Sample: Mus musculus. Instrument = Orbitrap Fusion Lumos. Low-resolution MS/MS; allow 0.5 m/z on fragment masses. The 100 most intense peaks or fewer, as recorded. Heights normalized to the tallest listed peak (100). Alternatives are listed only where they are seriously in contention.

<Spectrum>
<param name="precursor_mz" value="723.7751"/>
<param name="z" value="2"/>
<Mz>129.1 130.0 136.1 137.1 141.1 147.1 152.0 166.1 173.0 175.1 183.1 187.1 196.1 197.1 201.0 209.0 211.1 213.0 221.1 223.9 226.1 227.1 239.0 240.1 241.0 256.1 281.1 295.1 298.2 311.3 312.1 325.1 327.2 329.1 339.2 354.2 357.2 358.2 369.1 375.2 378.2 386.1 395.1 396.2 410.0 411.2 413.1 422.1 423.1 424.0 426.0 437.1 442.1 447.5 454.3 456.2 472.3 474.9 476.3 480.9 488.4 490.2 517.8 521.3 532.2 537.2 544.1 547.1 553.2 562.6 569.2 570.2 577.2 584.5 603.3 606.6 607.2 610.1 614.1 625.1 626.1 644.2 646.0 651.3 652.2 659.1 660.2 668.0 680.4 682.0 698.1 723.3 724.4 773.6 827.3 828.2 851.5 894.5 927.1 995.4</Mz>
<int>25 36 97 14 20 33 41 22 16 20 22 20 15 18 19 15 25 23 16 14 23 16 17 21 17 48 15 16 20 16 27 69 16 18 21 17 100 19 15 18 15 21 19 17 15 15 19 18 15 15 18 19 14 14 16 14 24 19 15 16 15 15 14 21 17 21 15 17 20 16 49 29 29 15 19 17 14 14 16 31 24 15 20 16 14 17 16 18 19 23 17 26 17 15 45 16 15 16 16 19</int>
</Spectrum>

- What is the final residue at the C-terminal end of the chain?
  Residue: lysine (K).

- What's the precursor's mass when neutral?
  1445.536 Da, obtained as 2 × (m/z − 1.00728).

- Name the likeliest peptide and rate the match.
  S[+79.9663]ADS[+79.9663]VEEPDPLK (99%)

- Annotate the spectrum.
  141.1: b2-H3PO4, 147.1: y1, 211.1: a2, 221.1: b2-H2O, 239.0: b2, 256.1: b3-H3PO4, 339.2: y3-H2O, 357.2: y3, 358.2: y3 isotope, 472.3: y4, 569.2: y5, 680.4: y6-H2O, 827.3: y7, 828.2: y7 isotope, 995.4: y9-H3PO4

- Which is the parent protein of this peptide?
  Junctional cadherin 5-associated protein (Jcad, Q5DTX6), residues 1245 to 1256.

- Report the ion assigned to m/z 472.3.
  m/z 472.3 = y4; the last 4 residues (DPLK), charge 1+.

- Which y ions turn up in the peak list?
  y1, y3, y4, y5 and y7.

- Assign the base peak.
  Ion y3 is the peak at m/z 357.2: the last 3 residues (PLK), charge 1+.